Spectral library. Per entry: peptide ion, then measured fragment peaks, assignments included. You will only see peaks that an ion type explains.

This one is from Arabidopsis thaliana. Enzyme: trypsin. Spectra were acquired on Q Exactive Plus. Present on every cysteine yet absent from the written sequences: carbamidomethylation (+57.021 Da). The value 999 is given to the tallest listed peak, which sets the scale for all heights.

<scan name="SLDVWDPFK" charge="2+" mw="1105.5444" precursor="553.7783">
<mz>906.428 791.398 692.330 506.259 391.232 316.151 302.111 298.137 294.181 229.117 215.100 201.122 187.108 183.111 173.127 159.091 147.112 130.086 129.102 120.080</mz>
<intensity>272 72 125 68 488 182 21 42 48 39 36 233 96 27 999 38 102 47 91 337</intensity>
<label>"y7" "y6" "y5" "y4" "y3" "b3" "WD internal" "b3-H2O" "y2" "LD internal" "DV internal" "b2" "DV-CO internal" "b2-H2O" "a2" "Imm-W" "y1" "y1-NH3" "y1-H2O" "Imm-F"</label>
</scan>
Match confidence: firm, 99%